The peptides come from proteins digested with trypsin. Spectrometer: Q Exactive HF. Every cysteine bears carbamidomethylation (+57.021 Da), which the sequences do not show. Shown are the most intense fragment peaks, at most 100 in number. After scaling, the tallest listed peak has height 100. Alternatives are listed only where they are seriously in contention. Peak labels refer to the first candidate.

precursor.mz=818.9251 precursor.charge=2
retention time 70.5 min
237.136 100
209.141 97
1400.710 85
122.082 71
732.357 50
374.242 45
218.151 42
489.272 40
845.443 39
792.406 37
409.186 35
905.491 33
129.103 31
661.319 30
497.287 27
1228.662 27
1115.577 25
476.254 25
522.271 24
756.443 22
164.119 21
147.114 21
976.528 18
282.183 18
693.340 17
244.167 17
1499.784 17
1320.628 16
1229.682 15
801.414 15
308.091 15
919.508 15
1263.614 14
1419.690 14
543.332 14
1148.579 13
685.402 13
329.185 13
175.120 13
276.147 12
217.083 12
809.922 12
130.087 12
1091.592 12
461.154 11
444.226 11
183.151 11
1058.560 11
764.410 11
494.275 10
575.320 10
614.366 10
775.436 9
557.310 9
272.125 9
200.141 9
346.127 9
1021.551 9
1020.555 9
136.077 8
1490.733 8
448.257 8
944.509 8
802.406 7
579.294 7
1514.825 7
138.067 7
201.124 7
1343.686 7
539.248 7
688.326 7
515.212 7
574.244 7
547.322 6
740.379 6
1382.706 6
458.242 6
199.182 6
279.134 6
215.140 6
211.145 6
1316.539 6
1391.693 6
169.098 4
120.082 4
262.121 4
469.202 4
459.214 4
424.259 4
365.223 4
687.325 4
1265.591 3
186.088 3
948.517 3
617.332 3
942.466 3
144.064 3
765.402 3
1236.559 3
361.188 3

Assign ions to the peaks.
129.103 -> y1-H2O, 130.087 -> y1-NH3, 147.114 -> y1, 200.141 -> y2-H2O, 201.124 -> y2-NH3, 209.141 -> a2, 218.151 -> y2, 237.136 -> b2, 272.125 -> int. VGD, 276.147 -> b3-H2O, 374.242 -> y4, 409.186 -> b4, 489.272 -> y5, 494.275 -> a5, 522.271 -> b5, 579.294 -> b6, 661.319 -> y7, 693.340 -> b7, 732.357 -> y8, 764.410 -> a8, 792.406 -> b8, 809.922 -> p-H2O++, 845.443 -> y9, 905.491 -> b9, 944.509 -> y10, 976.528 -> b10, 1058.560 -> y11, 1115.577 -> y12, 1148.579 -> b12, 1228.662 -> y13, 1263.614 -> b13, 1320.628 -> b14, 1343.686 -> y14, 1382.706 -> y15-H2O, 1391.693 -> a15, 1400.710 -> y15, 1419.690 -> b15, 1490.733 -> b16, 1499.784 -> y16

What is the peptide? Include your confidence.
HVGDLGNVIAGDDGVAK 99%

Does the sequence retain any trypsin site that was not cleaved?
No site was missed.

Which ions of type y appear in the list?
y1, y2, y4, y5, y7, y8, y9, y10, y11, y12, y13, y14, y15 and y16.

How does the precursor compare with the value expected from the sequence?
Using the theoretical m/z of 818.9181, one obtains an error of +8.5 ppm.